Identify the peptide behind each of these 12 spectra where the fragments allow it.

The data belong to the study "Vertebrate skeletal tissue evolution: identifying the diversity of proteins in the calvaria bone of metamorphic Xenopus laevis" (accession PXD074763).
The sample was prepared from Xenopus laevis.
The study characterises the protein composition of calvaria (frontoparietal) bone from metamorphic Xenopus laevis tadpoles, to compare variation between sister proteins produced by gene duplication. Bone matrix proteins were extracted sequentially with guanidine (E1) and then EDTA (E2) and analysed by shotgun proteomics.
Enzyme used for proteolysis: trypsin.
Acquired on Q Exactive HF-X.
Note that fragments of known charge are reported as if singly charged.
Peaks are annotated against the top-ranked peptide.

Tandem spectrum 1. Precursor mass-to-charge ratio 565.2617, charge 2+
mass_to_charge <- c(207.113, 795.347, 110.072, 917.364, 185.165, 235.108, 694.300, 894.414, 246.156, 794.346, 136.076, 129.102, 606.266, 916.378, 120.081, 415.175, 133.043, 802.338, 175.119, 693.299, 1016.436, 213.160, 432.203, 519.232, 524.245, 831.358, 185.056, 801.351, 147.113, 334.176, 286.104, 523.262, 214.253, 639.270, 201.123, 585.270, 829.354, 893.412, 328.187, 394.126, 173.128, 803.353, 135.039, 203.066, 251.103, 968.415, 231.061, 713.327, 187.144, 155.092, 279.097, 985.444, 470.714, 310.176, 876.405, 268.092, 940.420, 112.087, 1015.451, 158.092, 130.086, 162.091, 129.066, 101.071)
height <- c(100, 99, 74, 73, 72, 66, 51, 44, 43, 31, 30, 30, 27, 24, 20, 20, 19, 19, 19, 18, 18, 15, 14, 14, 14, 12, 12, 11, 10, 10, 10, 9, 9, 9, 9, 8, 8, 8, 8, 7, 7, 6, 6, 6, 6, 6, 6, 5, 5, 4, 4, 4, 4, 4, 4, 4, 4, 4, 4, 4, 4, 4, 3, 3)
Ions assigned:
mz,ion
175.119,y1
246.156,y2
524.245,y4
639.270,y5
802.338,y6
917.364,y7
1016.436,y8
213.160,b2
328.187,b3
158.092,y1-NH3
310.176,b3-H2O
185.165,a2
394.126,internal DYD
112.087,R-NH3 immonium
136.076,Y immonium
Match: IVDYDYN[+0.9840]AR
Conf.: 0.99
Stretches of unproven order: Y6-N7

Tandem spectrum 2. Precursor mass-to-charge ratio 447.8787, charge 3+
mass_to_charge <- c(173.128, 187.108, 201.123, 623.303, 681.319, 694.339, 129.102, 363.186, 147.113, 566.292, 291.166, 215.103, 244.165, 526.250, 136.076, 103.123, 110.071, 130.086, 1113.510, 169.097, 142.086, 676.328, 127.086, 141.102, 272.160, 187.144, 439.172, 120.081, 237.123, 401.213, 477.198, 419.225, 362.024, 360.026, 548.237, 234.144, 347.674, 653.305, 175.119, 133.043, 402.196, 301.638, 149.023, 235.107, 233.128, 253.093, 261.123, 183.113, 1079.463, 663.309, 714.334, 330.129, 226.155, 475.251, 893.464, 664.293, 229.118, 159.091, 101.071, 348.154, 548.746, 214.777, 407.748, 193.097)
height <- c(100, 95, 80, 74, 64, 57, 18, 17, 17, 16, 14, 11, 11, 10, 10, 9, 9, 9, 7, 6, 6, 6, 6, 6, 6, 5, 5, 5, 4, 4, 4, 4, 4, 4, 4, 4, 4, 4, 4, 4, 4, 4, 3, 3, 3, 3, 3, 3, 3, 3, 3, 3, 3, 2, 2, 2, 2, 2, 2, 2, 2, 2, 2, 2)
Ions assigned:
mz,ion
147.113,y1
475.251,y4
1113.510,y9
229.118,b2
129.102,y1-H2O
130.086,y1-NH3
548.746,y9-NH3²⁺
201.123,a2
110.071,H immonium
133.043,C(cam) immonium
Match: DLC[+57.0215]NNHIDNVK
Conf.: 0.35

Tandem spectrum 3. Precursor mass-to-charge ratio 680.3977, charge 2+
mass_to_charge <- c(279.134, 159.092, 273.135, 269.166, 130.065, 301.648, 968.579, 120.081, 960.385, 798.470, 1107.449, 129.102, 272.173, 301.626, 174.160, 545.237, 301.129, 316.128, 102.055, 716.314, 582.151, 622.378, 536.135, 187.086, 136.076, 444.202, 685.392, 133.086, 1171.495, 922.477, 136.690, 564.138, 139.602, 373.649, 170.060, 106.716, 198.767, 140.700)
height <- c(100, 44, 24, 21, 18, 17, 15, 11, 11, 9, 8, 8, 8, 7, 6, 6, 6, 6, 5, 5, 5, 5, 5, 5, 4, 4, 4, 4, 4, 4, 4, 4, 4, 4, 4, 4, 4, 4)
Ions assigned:
mz,ion
279.134,y2
685.392,b6
798.470,b7
968.579,b9
136.076,Y immonium
Match: KDIQSILVALPY
Conf.: 0.80

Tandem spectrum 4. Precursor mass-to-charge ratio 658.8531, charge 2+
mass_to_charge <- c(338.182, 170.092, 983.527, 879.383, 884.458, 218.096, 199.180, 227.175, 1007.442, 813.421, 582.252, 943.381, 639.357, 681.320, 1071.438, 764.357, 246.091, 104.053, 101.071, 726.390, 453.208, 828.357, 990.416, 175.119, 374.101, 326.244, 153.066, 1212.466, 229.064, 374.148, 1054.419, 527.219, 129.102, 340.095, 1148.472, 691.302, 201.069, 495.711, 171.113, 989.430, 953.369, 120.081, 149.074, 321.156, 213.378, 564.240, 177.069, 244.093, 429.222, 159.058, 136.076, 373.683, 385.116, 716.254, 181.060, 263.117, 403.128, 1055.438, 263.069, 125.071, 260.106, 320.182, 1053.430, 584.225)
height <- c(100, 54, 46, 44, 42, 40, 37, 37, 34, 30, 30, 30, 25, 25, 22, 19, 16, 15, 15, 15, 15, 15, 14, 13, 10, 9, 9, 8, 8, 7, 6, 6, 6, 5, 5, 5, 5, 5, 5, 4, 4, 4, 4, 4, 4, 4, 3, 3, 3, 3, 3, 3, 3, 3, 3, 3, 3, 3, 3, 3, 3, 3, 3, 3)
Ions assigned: none made
Match: unidentified

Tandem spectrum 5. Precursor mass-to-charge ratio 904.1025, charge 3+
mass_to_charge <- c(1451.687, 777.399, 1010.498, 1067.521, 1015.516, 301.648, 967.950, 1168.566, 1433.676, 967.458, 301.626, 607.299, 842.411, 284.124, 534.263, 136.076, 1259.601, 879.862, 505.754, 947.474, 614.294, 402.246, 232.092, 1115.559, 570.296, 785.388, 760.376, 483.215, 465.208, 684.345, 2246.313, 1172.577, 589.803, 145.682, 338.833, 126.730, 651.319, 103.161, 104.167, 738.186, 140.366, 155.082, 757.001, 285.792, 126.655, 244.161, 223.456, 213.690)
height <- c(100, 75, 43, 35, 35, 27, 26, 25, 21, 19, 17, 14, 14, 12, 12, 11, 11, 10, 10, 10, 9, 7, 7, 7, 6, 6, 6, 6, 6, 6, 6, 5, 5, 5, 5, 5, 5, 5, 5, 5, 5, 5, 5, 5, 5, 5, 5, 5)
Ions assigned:
mz,ion
570.296,y6
684.345,y7
785.388,y8
842.411,y9
1010.498,y11
505.754,y11²⁺
1067.521,y12
534.263,y12²⁺
1168.566,y13
1451.687,y16
967.458,y22²⁺
607.299,b6
777.399,b8
947.474,b10
1115.559,b12
1172.577,b13
1259.601,b14
1433.676,y16-H2O
760.376,b8-NH3
155.082,internal GP
284.124,internal PGE
483.215,internal P[+15.9949]GPAGS
Match: GHNGLQGLP[+15.9949]GPAGSPGETGPAGTNGPSGPR
Conf.: 0.40

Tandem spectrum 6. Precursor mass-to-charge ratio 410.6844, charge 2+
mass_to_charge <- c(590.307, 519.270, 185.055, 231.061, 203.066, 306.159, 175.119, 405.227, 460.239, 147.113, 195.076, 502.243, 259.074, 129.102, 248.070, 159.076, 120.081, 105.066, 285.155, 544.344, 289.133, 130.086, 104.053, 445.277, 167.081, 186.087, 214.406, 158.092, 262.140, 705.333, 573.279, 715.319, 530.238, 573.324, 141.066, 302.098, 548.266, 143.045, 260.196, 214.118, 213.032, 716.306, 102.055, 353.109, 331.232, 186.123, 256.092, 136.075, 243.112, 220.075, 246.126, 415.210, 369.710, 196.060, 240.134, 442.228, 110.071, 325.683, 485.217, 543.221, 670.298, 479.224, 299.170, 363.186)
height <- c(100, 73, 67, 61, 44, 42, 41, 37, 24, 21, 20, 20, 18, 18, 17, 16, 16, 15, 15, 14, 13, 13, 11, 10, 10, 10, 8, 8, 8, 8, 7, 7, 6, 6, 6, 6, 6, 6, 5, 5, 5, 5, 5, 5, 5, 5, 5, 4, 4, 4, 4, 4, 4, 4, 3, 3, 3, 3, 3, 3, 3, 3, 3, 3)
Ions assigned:
mz,ion
175.119,y1
306.159,y2
405.227,y3
519.270,y4
590.307,y5
705.333,y6
231.061,b2
302.098,b3
158.092,y1-NH3
289.133,y2-NH3
502.243,y4-NH3
573.279,y5-NH3
203.066,a2
186.087,internal AN
186.123,internal NV-CO
214.118,internal NV
285.155,internal ANV
104.053,M immonium
Match: DDANVMR
Conf.: 0.99
Stretches of unproven order: none

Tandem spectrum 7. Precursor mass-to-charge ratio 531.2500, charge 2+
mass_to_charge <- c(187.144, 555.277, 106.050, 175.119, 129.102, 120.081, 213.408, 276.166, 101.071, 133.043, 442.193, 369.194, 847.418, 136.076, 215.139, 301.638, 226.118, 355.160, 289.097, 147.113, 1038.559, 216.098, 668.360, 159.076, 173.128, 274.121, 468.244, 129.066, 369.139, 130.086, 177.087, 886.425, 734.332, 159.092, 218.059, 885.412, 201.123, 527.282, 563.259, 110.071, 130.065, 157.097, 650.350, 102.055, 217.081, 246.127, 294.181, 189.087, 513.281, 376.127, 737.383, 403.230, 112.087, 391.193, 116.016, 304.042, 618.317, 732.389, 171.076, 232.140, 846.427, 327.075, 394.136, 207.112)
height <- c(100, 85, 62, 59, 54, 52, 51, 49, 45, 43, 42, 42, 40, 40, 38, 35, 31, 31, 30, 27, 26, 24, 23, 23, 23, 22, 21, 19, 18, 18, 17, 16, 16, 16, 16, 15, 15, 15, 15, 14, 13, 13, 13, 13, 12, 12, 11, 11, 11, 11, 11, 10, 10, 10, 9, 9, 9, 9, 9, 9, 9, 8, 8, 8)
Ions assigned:
mz,ion
106.050,y1
177.087,y2
394.136,y4
442.193,b4
555.277,b5
668.360,b6
885.412,b8
159.076,y2-H2O
216.098,y3-H2O
376.127,y4-H2O
650.350,b6-H2O
157.097,a2
527.282,a5
289.097,internal C[+57.0215]GA
355.160,internal PQE
468.244,internal PQEL
101.071,Q immonium
102.055,E immonium
133.043,C(cam) immonium
Match: SPQELLC[+57.0215]GAS
Conf.: 0.99
Stretches of unproven order: S1-E4, C7-G8

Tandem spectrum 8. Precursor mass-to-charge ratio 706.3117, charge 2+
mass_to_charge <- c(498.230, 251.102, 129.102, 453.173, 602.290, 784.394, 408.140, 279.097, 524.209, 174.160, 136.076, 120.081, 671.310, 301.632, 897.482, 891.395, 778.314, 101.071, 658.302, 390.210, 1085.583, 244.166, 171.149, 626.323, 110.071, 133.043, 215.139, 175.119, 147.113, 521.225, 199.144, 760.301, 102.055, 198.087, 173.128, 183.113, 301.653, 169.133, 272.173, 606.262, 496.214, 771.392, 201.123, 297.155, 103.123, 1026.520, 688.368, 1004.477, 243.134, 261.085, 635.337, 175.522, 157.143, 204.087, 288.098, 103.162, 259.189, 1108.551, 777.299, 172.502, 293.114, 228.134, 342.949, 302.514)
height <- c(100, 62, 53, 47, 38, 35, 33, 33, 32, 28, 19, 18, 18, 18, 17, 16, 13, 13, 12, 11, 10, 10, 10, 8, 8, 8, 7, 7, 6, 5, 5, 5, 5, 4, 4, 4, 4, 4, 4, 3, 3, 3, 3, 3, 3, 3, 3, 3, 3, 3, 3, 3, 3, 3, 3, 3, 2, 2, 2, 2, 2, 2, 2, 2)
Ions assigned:
mz,ion
175.119,y1
390.210,y3
778.314,y6
891.395,y7
1004.477,y8
279.097,b2
408.140,b3
521.225,b4
760.301,y6-H2O
261.085,b2-H2O
251.102,a2
102.055,E immonium
133.043,C(cam) immonium
136.076,Y immonium
Match: DYELLC[+57.0215]P[+15.9949]DNTR
Conf.: 0.75

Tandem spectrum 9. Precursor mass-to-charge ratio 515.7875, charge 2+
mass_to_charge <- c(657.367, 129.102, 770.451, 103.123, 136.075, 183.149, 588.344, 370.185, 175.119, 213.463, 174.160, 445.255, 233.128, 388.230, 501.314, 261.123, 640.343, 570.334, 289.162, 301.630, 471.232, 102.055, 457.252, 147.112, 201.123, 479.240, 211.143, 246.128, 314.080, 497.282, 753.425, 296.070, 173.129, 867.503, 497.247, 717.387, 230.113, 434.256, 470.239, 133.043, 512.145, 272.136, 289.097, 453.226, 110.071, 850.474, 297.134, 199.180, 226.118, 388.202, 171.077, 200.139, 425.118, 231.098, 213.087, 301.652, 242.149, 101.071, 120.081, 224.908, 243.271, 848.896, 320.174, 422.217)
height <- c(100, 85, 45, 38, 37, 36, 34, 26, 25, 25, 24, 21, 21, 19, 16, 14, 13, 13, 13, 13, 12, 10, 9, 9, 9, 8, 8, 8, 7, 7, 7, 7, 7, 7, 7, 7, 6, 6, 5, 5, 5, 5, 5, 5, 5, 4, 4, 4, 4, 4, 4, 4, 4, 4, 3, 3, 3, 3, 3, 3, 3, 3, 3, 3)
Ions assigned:
mz,ion
230.113,y2
457.252,y4
570.334,y5
657.367,y6
770.451,y7
867.503,y8
434.256,y8²⁺
261.123,b2
213.087,y2-NH3
640.343,y6-NH3
753.425,y7-NH3
850.474,y8-NH3
233.128,a2
136.075,Y immonium
Match: YPISIARPN
Conf.: 0.99
Stretches of unproven order: A6-R7, P8-N9

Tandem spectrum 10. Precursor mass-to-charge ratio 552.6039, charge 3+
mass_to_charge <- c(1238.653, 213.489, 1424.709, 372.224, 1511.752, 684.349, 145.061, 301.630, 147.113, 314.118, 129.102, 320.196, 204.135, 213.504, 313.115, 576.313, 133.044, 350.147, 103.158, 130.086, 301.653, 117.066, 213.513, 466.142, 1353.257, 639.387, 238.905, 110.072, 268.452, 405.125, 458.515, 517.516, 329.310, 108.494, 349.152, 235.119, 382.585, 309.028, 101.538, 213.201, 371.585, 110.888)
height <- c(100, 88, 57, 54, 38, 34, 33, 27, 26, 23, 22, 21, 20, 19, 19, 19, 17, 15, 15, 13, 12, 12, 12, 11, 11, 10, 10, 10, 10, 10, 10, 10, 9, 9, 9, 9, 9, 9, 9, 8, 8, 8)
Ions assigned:
mz,ion
147.113,y1
372.224,y4
639.387,y7
320.196,y7²⁺
576.313,y12²⁺
1238.653,y13
684.349,y14²⁺
1424.709,y15
1511.752,y16
145.061,b2
129.102,y1-H2O
130.086,y1-NH3
117.066,a2
Match: GSSGESGRP[+15.9949]GEPGLPGAK
Conf.: 0.35

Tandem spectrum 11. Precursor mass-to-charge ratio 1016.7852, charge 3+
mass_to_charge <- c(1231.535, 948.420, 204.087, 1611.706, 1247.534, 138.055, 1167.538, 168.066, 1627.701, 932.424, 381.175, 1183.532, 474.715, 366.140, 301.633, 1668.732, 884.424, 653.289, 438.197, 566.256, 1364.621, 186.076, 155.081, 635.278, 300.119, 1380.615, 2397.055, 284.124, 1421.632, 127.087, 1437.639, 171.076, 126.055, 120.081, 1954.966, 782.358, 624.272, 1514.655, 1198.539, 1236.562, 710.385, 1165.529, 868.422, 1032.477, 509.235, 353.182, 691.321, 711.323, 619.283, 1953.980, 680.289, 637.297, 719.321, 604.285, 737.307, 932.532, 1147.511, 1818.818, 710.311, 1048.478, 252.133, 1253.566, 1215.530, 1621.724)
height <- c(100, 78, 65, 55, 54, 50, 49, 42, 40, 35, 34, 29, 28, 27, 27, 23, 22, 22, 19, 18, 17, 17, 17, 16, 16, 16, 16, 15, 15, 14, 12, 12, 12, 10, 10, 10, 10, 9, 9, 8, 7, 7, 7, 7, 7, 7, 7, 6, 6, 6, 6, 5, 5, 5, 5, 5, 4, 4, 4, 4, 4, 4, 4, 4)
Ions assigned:
mz,ion
604.285,y6
691.321,y7
948.420,y10
474.715,y10²⁺
1231.535,y13
1514.655,y16
1611.706,y17
1668.732,y18
1198.539,y25²⁺
155.081,b2
509.235,b6
566.256,b7
653.289,b8
1048.478,b12
1380.615,b15
1437.639,b16
884.424,y10-CH4SO
1167.538,y13-CH4SO
635.278,b8-H2O
127.087,a2
252.133,internal GPP
284.124,internal PGE
300.119,internal GEP[+15.9949]
381.175,internal PPGE
438.197,internal PGEPG
120.081,F immonium
Match: GPP[+15.9949]GPSGSP[+15.9949]GPQGFQGPPGEPGEP[+15.9949]GSSGAM[+15.9949]GPR
Conf.: 0.20
Not ruled out: GPPGP[+15.9949]SGSPGPQGFQGPPGEP[+15.9949]GEP[+15.9949]GSSGAM[+15.9949]GPR (0.10); GPPGP[+15.9949]SGSP[+15.9949]GPQGFQGPPGEPGEP[+15.9949]GSSGAM[+15.9949]GPR (0.05)
Localization is not certain.

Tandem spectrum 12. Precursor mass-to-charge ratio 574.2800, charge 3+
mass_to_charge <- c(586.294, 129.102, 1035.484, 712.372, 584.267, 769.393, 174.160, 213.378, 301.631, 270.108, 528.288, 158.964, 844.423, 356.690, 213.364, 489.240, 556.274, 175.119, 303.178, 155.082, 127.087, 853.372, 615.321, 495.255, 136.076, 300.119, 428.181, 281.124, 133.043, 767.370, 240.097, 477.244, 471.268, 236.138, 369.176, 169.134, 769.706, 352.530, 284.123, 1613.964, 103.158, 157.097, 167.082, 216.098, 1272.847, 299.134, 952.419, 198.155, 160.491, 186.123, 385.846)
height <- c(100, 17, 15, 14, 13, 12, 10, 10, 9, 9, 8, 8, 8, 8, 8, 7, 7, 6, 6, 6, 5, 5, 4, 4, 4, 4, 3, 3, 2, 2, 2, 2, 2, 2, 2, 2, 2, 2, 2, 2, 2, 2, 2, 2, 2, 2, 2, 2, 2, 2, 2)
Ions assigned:
mz,ion
175.119,y1
303.178,y3
489.240,y5
586.294,y6
155.082,b2
299.134,b4
495.255,b6
767.370,b10
281.124,b4-H2O
477.244,b6-H2O
127.087,a2
129.102,internal VG-CO
157.097,internal VG
216.098,internal GSA
270.108,internal GPN[+0.9840]
284.123,internal PGE
369.176,internal PN[+0.9840]GV
Match: GPSGPVGSAGPN[+0.9840]GVPGEAGR
Conf.: 0.90
Stretches of unproven order: G1-P2, S3-G4, P5-V6, G7-G10, P11-V14, G16-E17, A18-G19